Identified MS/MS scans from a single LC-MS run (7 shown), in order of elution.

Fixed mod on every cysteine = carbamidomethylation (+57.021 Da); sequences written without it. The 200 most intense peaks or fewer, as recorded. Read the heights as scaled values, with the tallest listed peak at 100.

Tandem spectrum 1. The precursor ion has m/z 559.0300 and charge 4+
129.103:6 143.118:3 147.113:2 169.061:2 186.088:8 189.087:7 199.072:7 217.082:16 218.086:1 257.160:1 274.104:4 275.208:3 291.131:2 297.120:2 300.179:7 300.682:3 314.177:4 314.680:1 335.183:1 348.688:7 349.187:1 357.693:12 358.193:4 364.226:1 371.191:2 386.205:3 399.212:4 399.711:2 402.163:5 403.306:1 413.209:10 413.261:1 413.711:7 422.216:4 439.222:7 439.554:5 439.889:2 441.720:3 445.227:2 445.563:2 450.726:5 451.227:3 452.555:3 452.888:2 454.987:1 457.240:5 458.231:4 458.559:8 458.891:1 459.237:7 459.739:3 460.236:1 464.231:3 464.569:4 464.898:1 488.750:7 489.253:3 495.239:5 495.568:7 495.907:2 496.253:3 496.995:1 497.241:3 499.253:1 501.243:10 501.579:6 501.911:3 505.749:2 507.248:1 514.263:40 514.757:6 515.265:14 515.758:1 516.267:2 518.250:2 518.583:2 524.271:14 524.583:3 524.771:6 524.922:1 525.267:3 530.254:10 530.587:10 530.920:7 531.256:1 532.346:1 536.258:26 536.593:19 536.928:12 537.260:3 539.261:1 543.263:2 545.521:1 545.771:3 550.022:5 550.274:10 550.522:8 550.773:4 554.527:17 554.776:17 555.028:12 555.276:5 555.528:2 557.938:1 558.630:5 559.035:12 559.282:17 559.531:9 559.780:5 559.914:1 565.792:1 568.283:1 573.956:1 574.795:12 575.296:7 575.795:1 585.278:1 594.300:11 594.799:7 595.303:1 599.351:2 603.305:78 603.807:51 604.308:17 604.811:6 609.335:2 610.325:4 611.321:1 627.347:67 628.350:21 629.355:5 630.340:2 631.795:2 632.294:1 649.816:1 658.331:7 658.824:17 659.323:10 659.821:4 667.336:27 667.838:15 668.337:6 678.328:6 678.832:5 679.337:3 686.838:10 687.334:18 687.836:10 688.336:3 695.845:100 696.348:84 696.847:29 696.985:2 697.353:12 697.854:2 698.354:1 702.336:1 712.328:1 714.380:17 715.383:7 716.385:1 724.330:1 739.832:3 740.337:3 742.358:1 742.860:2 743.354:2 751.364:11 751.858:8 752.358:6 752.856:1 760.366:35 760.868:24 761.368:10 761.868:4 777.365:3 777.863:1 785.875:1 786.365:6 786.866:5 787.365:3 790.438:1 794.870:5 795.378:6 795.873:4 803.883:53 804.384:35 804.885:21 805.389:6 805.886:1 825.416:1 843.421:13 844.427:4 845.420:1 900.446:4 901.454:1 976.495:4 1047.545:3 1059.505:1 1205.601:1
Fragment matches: 147.113 [y1+]; 275.208 [y2+]; 403.306 [y3+]; 532.346 [y4+]; 790.438 [y6+]; 976.495 [y8+]; 488.750 [y8++]; 1047.545 [y9+]; 524.271 [y9++]; 574.795 [y10++]; 1205.601 [y11+]; 603.305 [y11++]; 667.336 [y12++]; 445.227 [y12+++]; 695.845 [y13++]; 464.231 [y13+++]; 760.366 [y14++]; 507.248 [y14+++]; 803.883 [y15++]; 536.258 [y15+++]; 573.956 [y16+++]; 702.336 [y20+++]; 257.160 [b2+]; 386.205 [b3+]; 457.240 [b4+]; 514.263 [b5+]; 627.347 [b6+]; 314.177 [b6++]; 714.380 [b7+]; 357.693 [b7++]; 843.421 [b8+]; 422.216 [b8++]; 900.446 [b9+]; 450.726 [b9++]; 514.757 [b10++]; 543.263 [b11++]; 129.103 [y1-H2O+]; 565.792 [y10-H2O++]; 594.300 [y11-H2O++]; 658.331 [y12-H2O++]; 658.824 [y12-NH3++]; 686.838 [y13-H2O++]; 687.334 [y13-NH3++]; 751.364 [y14-H2O++]; 794.870 [y15-H2O++]; 795.378 [y15-NH3++]; 496.253 [b5-H2O+]; 497.241 [b5-NH3+]; 609.335 [b6-H2O+]; 610.325 [b6-NH3+]; 348.688 [b7-H2O++]; 825.416 [b8-H2O+]; 413.209 [b8-H2O++]; 441.720 [b9-H2O++]; 505.749 [b10-H2O++]; 585.278 [b12-NH3++]; 599.351 [a6+]; 554.527 [parent-H2O++++]; 554.776 [parent-NH3++++]; 186.088 [internal GQ]; 189.087 [internal SE-CO]; 199.072 [internal SE-H2O]; 217.082 [internal SE]; 274.104 [internal SEG]; 371.191 [internal EAGI]; 402.163 [internal SEGQ]; 218.086 [internal SE 13C]; 314.680 [b6++ 13C]; 349.187 [b7-H2O++ 13C]; 358.193 [b7++ 13C]; 413.711 [b8-H2O++ 13C]; 445.563 [y12+++ 13C]; 451.227 [b9++ 13C]; 464.569 [y13+++ 13C]; 489.253 [y8++ 13C]; 515.265 [b5+ 13C]; 516.267 [b5+ 13C2]; 524.771 [y9++ 13C]; 536.593 [y15+++ 13C]; 536.928 [y15+++ 13C2]; 537.260 [y15+++ 13C3]; 555.028 [parent-NH3++++ 13C]; 555.276 [parent-NH3++++ 13C2]; 555.528 [parent-NH3++++ 13C3]; 575.296 [y10++ 13C]; 575.795 [y10++ 13C2]; 594.799 [y11-H2O++ 13C]; 595.303 [y11-H2O++ 13C2]; 603.807 [y11++ 13C]; 604.308 [y11++ 13C2]; 604.811 [y11++ 13C3]; 628.350 [b6+ 13C]; 629.355 [b6+ 13C2]; 659.323 [y12-NH3++ 13C]; 659.821 [y12-NH3++ 13C2]; 667.838 [y12++ 13C]; 668.337 [y12++ 13C2]; 687.836 [y13-NH3++ 13C]; 688.336 [y13-NH3++ 13C2]; 696.348 [y13++ 13C]; 696.847 [y13++ 13C2]; 697.353 [y13++ 13C3]; 715.383 [b7+ 13C]; 716.385 [b7+ 13C2]; 760.868 [y14++ 13C]; 761.368 [y14++ 13C2]; 761.868 [y14++ 13C3]; 795.873 [y15-NH3++ 13C]; 804.384 [y15++ 13C]; 804.885 [y15++ 13C2]; 805.389 [y15++ 13C3]; 844.427 [b8+ 13C]; 901.454 [b9+ 13C]
Best candidate: KQEAGISEGQGTAGEEEEKKK
Conf.: 99%
Elemental formula: C91H153N27O38
Residues the ladder does not order: G14-E15

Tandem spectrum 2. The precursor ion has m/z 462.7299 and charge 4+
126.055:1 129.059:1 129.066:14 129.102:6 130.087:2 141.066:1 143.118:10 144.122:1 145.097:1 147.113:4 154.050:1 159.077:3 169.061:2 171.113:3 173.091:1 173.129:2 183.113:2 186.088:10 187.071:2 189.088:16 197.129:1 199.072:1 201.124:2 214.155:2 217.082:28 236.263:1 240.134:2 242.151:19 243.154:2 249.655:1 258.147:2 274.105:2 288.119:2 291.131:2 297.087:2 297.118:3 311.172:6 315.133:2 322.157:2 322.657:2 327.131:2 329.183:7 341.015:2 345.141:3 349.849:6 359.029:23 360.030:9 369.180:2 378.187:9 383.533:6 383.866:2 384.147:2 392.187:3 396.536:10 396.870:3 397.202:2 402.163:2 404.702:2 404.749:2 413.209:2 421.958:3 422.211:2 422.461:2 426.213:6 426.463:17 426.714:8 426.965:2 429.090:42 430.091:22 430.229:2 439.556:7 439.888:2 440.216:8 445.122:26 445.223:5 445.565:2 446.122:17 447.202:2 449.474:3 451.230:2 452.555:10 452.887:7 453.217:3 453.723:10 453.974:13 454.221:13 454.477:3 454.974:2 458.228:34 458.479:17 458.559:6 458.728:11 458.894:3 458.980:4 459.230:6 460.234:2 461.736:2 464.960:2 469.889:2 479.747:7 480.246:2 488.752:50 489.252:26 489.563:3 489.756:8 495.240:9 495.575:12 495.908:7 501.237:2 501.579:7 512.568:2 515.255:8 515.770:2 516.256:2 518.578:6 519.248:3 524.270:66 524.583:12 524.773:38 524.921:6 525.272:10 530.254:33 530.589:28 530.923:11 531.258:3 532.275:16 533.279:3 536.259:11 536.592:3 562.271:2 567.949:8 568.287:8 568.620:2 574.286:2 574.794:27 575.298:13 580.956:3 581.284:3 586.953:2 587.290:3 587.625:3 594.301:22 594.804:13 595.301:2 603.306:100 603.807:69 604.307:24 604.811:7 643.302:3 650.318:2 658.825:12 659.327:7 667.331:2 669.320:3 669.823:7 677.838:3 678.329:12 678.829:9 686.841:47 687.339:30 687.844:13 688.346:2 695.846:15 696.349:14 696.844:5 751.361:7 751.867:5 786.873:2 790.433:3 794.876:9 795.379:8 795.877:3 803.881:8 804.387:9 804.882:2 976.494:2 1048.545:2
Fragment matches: 147.113 [y1+]; 790.433 [y6+]; 976.494 [y8+]; 488.752 [y8++]; 524.270 [y9++]; 349.849 [y9+++]; 574.794 [y10++]; 383.533 [y10+++]; 603.306 [y11++]; 667.331 [y12++]; 445.223 [y12+++]; 695.846 [y13++]; 803.881 [y15++]; 536.259 [y15+++]; 129.066 [b2+]; 242.151 [b3+]; 329.183 [b4+]; 458.228 [b5+]; 643.302 [b7+]; 129.102 [y1-H2O+]; 130.087 [y1-NH3+]; 479.747 [y8-H2O++]; 594.301 [y11-H2O++]; 658.825 [y12-NH3++]; 686.841 [y13-H2O++]; 751.361 [y14-H2O++]; 794.876 [y15-H2O++]; 311.172 [b4-H2O+]; 440.216 [b5-H2O+]; 214.155 [a3+]; 430.229 [a5+]; 458.479 [parent-NH3++++]; 141.066 [internal GT-H2O]; 143.118 [internal GI-CO]; 145.097 [internal TA-CO]; 159.077 [internal GT]; 169.061 [internal EG-H2O]; 171.113 [internal GI]; 173.091 [internal TA]; 173.129 [internal IS-CO]; 183.113 [internal IS-H2O]; 186.088 [internal GQ]; 187.071 [internal EG]; 189.088 [internal SE-CO]; 199.072 [internal SE-H2O]; 201.124 [internal IS]; 217.082 [internal SE]; 240.134 [internal EK-H2O]; 258.147 [internal EK]; 274.105 [internal SEG]; 297.118 [internal EGQ-H2O]; 315.133 [internal EGQ]; 402.163 [internal SEGQ]; 144.122 [internal GI-CO 13C]; 243.154 [b3+ 13C]; 383.866 [y10+++ 13C]; 458.728 [parent-NH3++++ 13C]; 458.980 [parent-NH3++++ 13C2]; 459.230 [parent-NH3++++ 13C3]; 480.246 [y8-H2O++ 13C]; 489.252 [y8++ 13C]; 489.756 [y8++ 13C2]; 524.773 [y9++ 13C]; 525.272 [y9++ 13C2]; 536.592 [y15+++ 13C]; 575.298 [y10++ 13C]; 594.804 [y11-H2O++ 13C]; 595.301 [y11-H2O++ 13C2]; 603.807 [y11++ 13C]; 604.307 [y11++ 13C2]; 604.811 [y11++ 13C3]; 659.327 [y12-NH3++ 13C]; 687.339 [y13-H2O++ 13C]; 687.844 [y13-H2O++ 13C2]; 688.346 [y13-H2O++ 13C3]; 696.349 [y13++ 13C]; 751.867 [y14-H2O++ 13C]; 795.379 [y15-H2O++ 13C]; 795.877 [y15-H2O++ 13C2]; 804.387 [y15++ 13C]; 804.882 [y15++ 13C2]
Best candidate: AGISEGQGTAGEEEEKKK
Conf.: 99%
Elemental formula: C75H126N22O32
Residues the ladder does not order: A1-G2, G11-E12, E13-K17

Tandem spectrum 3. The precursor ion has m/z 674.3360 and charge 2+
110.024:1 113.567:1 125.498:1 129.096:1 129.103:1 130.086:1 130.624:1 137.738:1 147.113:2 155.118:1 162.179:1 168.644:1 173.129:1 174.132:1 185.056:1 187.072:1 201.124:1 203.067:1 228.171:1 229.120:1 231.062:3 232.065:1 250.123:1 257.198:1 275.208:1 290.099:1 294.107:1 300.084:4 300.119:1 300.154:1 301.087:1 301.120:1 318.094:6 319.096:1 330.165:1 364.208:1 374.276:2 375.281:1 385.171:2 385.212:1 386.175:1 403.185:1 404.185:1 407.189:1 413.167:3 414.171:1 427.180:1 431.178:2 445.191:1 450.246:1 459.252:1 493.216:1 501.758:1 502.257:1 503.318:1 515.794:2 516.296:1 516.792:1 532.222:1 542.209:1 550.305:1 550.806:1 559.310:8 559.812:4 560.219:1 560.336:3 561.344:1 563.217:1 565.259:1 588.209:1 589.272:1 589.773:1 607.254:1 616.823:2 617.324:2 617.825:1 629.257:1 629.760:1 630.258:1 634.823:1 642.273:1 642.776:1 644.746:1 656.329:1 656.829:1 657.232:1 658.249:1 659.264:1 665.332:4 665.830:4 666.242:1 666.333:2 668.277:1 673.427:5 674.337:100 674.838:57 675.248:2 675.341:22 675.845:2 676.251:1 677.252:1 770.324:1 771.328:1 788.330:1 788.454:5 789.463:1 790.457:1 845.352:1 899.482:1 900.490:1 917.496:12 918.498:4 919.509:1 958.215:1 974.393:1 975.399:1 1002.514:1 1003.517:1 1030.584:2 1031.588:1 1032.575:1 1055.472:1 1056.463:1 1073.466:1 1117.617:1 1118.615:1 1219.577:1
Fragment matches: 147.113 [y1+]; 275.208 [y2+]; 374.276 [y3+]; 503.318 [y4+]; 560.336 [y5+]; 788.454 [y7+]; 917.496 [y8+]; 459.252 [y8++]; 1030.584 [y9+]; 515.794 [y9++]; 1117.617 [y10+]; 559.310 [y10++]; 616.823 [y11++]; 231.062 [b2+]; 318.094 [b3+]; 431.178 [b4+]; 560.219 [b5+]; 788.330 [b7+]; 845.352 [b8+]; 974.393 [b9+]; 1073.466 [b10+]; 129.103 [y1-H2O+]; 130.086 [y1-NH3+]; 257.198 [y2-H2O+]; 899.482 [y8-H2O+]; 450.246 [y8-H2O++]; 550.305 [y10-H2O++]; 300.084 [b3-H2O+]; 413.167 [b4-H2O+]; 542.209 [b5-H2O+]; 657.232 [b6-H2O+]; 770.324 [b7-H2O+]; 203.067 [a2+]; 290.099 [a3+]; 403.185 [a4+]; 532.222 [a5+]; 665.332 [parent-H2O++]; 674.337 [parent++]; 173.129 [internal SI-CO]; 187.072 [internal GE]; 201.124 [internal SI]; 228.171 [internal VK]; 229.120 [internal DL]; 300.154 [internal LGE]; 330.165 [internal SIE]; 445.191 [internal DSIE]; 174.132 [internal SI-CO 13C]; 232.065 [b2+ 13C]; 301.087 [b3-H2O+ 13C]; 319.096 [b3+ 13C]; 375.281 [y3+ 13C]; 404.185 [a4+ 13C]; 414.171 [b4-H2O+ 13C]; 516.296 [y9++ 13C]; 550.806 [y10-H2O++ 13C]; 559.812 [y10++ 13C]; 561.344 [y5+ 13C]; 617.324 [y11++ 13C]; 617.825 [y11++ 13C2]; 665.830 [parent-H2O++ 13C]; 666.333 [parent-H2O++ 13C2]; 674.838 [parent++ 13C]; 675.341 [parent++ 13C2]; 675.845 [parent++ 13C3]; 771.328 [b7-H2O+ 13C]; 789.463 [y7+ 13C]; 900.490 [y8-H2O+ 13C]; 918.498 [y8+ 13C]; 975.399 [b9+ 13C]; 1031.588 [y9+ 13C]; 1118.615 [y10+ 13C]
Best candidate: DDSIEDLGEVKK
Conf.: 99%
Elemental formula: C56H94N14O24
Residues the ladder does not order: D6-L7

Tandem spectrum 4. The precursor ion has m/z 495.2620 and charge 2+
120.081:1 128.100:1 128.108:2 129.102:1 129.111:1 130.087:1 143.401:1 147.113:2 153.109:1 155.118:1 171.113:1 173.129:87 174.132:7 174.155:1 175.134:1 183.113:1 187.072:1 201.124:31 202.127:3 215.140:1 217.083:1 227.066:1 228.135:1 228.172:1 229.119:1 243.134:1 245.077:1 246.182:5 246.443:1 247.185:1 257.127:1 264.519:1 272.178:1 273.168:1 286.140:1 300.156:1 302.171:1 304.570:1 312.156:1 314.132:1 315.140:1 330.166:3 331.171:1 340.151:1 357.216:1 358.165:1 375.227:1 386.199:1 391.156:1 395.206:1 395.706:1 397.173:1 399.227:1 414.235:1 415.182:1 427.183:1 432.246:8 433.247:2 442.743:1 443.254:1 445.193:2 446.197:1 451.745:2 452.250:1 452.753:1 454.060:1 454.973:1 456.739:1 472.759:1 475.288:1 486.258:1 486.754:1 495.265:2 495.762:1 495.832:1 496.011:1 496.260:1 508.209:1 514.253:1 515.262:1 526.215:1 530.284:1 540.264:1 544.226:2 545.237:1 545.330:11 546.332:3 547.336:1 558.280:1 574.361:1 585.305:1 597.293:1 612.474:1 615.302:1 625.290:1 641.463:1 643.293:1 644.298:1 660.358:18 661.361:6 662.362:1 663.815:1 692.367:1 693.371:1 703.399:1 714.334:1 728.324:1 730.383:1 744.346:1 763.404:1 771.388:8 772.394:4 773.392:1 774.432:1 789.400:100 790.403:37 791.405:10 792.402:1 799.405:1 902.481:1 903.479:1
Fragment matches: 147.113 [y1+]; 246.182 [y2+]; 375.227 [y3+]; 432.246 [y4+]; 545.330 [y5+]; 273.168 [y5++]; 660.358 [y6+]; 789.400 [y7+]; 395.206 [y7++]; 902.481 [y8+]; 451.745 [y8++]; 201.124 [b2+]; 330.166 [b3+]; 445.193 [b4+]; 558.280 [b5+]; 615.302 [b6+]; 744.346 [b7+]; 129.102 [y1-H2O+]; 130.087 [y1-NH3+]; 228.172 [y2-H2O+]; 357.216 [y3-H2O+]; 414.235 [y4-H2O+]; 771.388 [y7-H2O+]; 386.199 [y7-H2O++]; 442.743 [y8-H2O++]; 183.113 [b2-H2O+]; 312.156 [b3-H2O+]; 427.183 [b4-H2O+]; 540.264 [b5-H2O+]; 597.293 [b6-H2O+]; 173.129 [a2+]; 302.171 [a3+]; 530.284 [a5+]; 486.258 [parent-H2O++]; 486.754 [parent-NH3++]; 495.265 [parent++]; 171.113 [internal LG]; 187.072 [internal GE]; 215.140 [internal IE-CO]; 217.083 [internal ED-CO]; 227.066 [internal ED-H2O]; 229.119 [internal DL]; 243.134 [internal IE]; 245.077 [internal ED]; 286.140 [internal DLG]; 300.156 [internal LGE]; 399.227 [internal LGEV]; 415.182 [internal EDLG]; 174.132 [a2+ 13C]; 175.134 [a2+ 13C2]; 202.127 [b2+ 13C]; 247.185 [y2+ 13C]; 331.171 [b3+ 13C]; 395.706 [y7++ 13C]; 433.247 [y4+ 13C]; 446.197 [b4+ 13C]; 452.250 [y8++ 13C]; 452.753 [y8++ 13C2]; 546.332 [y5+ 13C]; 547.336 [y5+ 13C2]; 661.361 [y6+ 13C]; 662.362 [y6+ 13C2]; 772.394 [y7-H2O+ 13C]; 773.392 [y7-H2O+ 13C2]; 790.403 [y7+ 13C]; 791.405 [y7+ 13C2]; 792.402 [y7+ 13C3]; 903.479 [y8+ 13C]
Best candidate: SIEDLGEVK
Conf.: 99%
Elemental formula: C42H72N10O17
Residues the ladder does not order: none

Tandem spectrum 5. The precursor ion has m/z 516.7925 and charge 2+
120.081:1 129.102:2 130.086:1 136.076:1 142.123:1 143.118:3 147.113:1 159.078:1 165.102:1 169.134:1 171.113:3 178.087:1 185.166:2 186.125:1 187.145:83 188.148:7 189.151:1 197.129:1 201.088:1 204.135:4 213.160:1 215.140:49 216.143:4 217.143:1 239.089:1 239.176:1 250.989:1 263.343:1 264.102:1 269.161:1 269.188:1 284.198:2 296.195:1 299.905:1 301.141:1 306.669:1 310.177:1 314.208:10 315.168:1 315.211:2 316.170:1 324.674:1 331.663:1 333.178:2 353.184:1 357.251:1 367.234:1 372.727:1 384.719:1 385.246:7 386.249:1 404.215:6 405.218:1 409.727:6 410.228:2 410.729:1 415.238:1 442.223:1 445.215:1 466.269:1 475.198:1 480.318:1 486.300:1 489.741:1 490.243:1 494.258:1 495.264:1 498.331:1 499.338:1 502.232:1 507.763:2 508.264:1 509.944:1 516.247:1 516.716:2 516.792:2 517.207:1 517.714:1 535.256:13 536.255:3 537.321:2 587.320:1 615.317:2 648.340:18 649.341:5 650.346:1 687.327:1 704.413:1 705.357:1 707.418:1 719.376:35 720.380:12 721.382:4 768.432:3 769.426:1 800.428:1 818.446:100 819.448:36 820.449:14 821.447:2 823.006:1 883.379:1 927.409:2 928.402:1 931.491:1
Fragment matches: 147.113 [y1+]; 204.135 [y2+]; 333.178 [y3+]; 404.215 [y4+]; 535.256 [y5+]; 648.340 [y6+]; 324.674 [y6++]; 719.376 [y7+]; 818.446 [y8+]; 409.727 [y8++]; 466.269 [y9++]; 215.140 [b2+]; 314.208 [b3+]; 385.246 [b4+]; 498.331 [b5+]; 129.102 [y1-H2O+]; 130.086 [y1-NH3+]; 186.125 [y2-H2O+]; 315.168 [y3-H2O+]; 800.428 [y8-H2O+]; 197.129 [b2-H2O+]; 296.195 [b3-H2O+]; 367.234 [b4-H2O+]; 480.318 [b5-H2O+]; 187.145 [a2+]; 357.251 [a4+]; 516.792 [parent++]; 143.118 [internal VA-CO]; 171.113 [internal VA]; 185.166 [internal IV-CO]; 201.088 [internal AE]; 213.160 [internal IV]; 284.198 [internal IVA]; 316.170 [internal AIM]; 415.238 [internal VAIM]; 445.215 [internal IMAE]; 188.148 [a2+ 13C]; 189.151 [a2+ 13C2]; 216.143 [b2+ 13C]; 315.211 [b3+ 13C]; 386.249 [b4+ 13C]; 405.218 [y4+ 13C]; 410.228 [y8++ 13C]; 410.729 [y8++ 13C2]; 499.338 [b5+ 13C]; 536.255 [y5+ 13C]; 649.341 [y6+ 13C]; 650.346 [y6+ 13C2]; 720.380 [y7+ 13C]; 721.382 [y7+ 13C2]; 819.448 [y8+ 13C]; 820.449 [y8+ 13C2]; 821.447 [y8+ 13C3]
Best candidate: TIVAIMAEGK
Conf.: 99%
Elemental formula: C45H81N11O14S
Residues the ladder does not order: none

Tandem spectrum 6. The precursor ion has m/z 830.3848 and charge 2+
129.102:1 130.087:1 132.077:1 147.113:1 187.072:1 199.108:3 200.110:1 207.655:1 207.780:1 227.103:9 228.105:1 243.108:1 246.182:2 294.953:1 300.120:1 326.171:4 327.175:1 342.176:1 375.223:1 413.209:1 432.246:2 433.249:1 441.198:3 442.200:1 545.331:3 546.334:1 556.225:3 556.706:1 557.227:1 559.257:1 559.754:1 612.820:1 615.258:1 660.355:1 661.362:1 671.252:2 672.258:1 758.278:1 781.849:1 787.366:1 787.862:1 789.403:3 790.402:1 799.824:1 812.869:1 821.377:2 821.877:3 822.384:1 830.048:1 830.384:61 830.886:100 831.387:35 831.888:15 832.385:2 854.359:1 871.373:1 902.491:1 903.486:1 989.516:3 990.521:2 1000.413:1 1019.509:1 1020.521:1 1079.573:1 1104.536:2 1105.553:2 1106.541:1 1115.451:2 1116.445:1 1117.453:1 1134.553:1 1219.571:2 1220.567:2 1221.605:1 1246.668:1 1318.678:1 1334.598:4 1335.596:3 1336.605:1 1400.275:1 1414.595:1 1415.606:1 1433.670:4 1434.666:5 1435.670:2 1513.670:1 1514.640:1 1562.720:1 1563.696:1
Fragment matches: 147.113 [y1+]; 246.182 [y2+]; 375.223 [y3+]; 432.246 [y4+]; 545.331 [y5+]; 660.355 [y6+]; 789.403 [y7+]; 902.491 [y8+]; 989.516 [y9+]; 1104.536 [y10+]; 1219.571 [y11+]; 1334.598 [y12+]; 1433.670 [y13+]; 1562.720 [y14+]; 781.849 [y14++]; 227.103 [b2+]; 326.171 [b3+]; 441.198 [b4+]; 556.225 [b5+]; 671.252 [b6+]; 758.278 [b7+]; 871.373 [b8+]; 1000.413 [b9+]; 1115.451 [b10+]; 1414.595 [b13+]; 1513.670 [b14+]; 129.102 [y1-H2O+]; 130.087 [y1-NH3+]; 199.108 [a2+]; 821.377 [parent-H2O++]; 821.877 [parent-NH3++]; 830.384 [parent++]; 187.072 [internal GE]; 200.110 [a2+ 13C]; 228.105 [b2+ 13C]; 327.175 [b3+ 13C]; 433.249 [y4+ 13C]; 442.200 [b4+ 13C]; 546.334 [y5+ 13C]; 557.227 [b5+ 13C]; 661.362 [y6+ 13C]; 672.258 [b6+ 13C]; 790.402 [y7+ 13C]; 822.384 [parent-NH3++ 13C]; 830.886 [parent++ 13C]; 831.387 [parent++ 13C2]; 831.888 [parent++ 13C3]; 903.486 [y8+ 13C]; 990.521 [y9+ 13C]; 1116.445 [b10+ 13C]; 1117.453 [b10+ 13C2]; 1220.567 [y11+ 13C]; 1335.596 [y12+ 13C]; 1336.605 [y12+ 13C2]; 1415.606 [b13+ 13C]; 1434.666 [y13+ 13C]; 1435.670 [y13+ 13C2]
Best candidate: PEVDDDSIEDLGEVK
Conf.: 99%
Elemental formula: C69H110N16O31
Residues the ladder does not order: none

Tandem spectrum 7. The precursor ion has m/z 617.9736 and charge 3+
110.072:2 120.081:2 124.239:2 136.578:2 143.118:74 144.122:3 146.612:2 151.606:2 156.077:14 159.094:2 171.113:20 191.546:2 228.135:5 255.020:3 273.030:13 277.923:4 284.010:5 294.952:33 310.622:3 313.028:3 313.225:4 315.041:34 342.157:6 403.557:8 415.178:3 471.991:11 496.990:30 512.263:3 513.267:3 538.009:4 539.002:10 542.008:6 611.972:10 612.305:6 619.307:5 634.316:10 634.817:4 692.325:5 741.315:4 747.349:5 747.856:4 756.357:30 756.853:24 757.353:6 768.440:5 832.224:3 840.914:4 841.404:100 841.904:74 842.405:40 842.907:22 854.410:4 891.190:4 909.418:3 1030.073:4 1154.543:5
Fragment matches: 156.077 [y1+]; 342.157 [y2+]; 512.263 [y4+]; 854.410 [y7+]; 1154.543 [y9+]; 634.316 [y10++]; 756.357 [y12++]; 841.404 [y14++]; 171.113 [b2+]; 228.135 [b3+]; 747.349 [y12-H2O++]; 143.118 [a2+]; 611.972 [parent-H2O+++]; 110.072 [Imm-H]; 159.094 [Imm-W]; 144.122 [a2+ 13C]; 612.305 [parent-H2O+++ 13C]; 634.817 [y10++ 13C]; 747.856 [y12-H2O++ 13C]; 756.853 [y12++ 13C]; 757.353 [y12++ 13C2]; 841.904 [y14++ 13C]; 842.405 [y14++ 13C2]; 842.907 [y14++ 13C3]
Best candidate: GIGIEN(+0.98)IHYLNDGLWH
Conf.: 99%
Elemental formula: C85H122N22O25
Residues the ladder does not order: G1-I2, E5-N6, H8-Y9, L10-D12, G13-L14

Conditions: The biological source of the sample is Homo sapiens. Dissociation method: HCD.